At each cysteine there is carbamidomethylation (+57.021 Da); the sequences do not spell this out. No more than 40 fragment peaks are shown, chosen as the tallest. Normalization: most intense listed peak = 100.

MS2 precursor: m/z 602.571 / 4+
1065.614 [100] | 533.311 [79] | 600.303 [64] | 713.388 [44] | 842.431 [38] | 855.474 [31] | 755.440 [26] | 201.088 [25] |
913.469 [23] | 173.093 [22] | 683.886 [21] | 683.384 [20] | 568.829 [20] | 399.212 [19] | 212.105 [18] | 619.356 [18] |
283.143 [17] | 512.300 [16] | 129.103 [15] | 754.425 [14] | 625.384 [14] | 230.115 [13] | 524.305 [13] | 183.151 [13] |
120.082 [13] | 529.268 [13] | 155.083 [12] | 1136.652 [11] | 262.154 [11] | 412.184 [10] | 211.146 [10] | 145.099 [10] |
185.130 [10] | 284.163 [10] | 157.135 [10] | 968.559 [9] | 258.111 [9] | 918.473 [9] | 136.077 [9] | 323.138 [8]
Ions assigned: 262.15 y2 +SR, 399.21 y3 +H, 512.30 y4 +L, 625.38 y5 +L, 754.43 y6 +E, 855.47 y7 +T, 968.56 y8 +L, 1065.61 y9 +P, 533.31 y9²⁺, 1136.65 y10 +A, 568.83 y10²⁺, 619.36 y11²⁺ +T, 683.38 y13²⁺ +GA, 529.27 b5, 600.30 b6 +A, 713.39 b7 +I, 842.43 b8 +E, 913.47 b9 +A, 524.31 y9-H2O²⁺, 145.10 internal-AT-CO, 155.08 internal-AT-H2O, 157.14 internal-AI-CO, 173.09 internal-AT, 183.15 internal-PL-CO, 185.13 internal-AI, 201.09 internal-EA, 211.15 internal-PL, 212.11 internal-GAT-H2O, 230.12 internal-GAT, 258.11 internal-AEG, 683.89 y13²⁺+i
Match: KEAAEAIEAEGATAPLTELLHSR
Confidence: confident
Formula: C103H171N29O37 | Protein match: Catenin beta-1 (CTNNB1, P35222) | Taxon: Homo sapiens | Order not shown by the fragments: K1-E5, G11-A12, S22-R23

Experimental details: Sample origin: Homo sapiens. Fragmentation technique: HCD.